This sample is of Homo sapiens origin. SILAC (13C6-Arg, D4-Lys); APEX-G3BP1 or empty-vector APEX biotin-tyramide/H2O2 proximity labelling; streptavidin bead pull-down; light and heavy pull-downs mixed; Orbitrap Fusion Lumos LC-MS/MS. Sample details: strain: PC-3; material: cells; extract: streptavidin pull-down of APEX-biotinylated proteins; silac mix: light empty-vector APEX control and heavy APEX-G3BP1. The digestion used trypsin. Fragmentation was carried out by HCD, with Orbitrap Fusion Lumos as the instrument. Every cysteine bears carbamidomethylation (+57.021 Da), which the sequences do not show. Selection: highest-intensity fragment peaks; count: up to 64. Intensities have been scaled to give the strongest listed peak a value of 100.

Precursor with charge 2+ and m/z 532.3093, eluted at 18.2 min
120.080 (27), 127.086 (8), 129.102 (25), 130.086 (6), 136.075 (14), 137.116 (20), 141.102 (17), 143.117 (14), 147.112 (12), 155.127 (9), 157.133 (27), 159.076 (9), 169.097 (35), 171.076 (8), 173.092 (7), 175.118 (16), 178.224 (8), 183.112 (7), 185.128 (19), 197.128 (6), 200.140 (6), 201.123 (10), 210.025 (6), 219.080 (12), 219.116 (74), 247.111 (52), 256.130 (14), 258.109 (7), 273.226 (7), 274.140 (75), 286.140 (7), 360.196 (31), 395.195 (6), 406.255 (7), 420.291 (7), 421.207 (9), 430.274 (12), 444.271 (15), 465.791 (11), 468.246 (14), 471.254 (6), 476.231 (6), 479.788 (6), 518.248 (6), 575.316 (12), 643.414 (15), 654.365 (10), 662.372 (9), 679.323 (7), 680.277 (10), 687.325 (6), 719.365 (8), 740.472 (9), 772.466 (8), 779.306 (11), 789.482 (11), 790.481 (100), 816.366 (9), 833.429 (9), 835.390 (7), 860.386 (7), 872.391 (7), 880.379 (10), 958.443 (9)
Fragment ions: y3 = 274.140, y4 = 421.207, b2 = 273.226, b6 = 643.414, b7 = 790.481, b8++ = 444.271, b9++ = 479.788, y2-H2O = 159.076, y3-H2O = 256.130, b7-H2O = 772.466, internal GEA = 258.109, imm(F) = 120.080
Proposed peptide: K(+8)K(+8)GEALFPAS, probability 99%
Modifications: a heavy SILAC label on K1 and a heavy SILAC label on K2; Chemical formula: C36[13C]12H78N8[15N]4O14; Cleavages seen: 5 of 9; Precursor neutral mass: 1062.604 Da; Order not fixed by the main ion series: G3-L6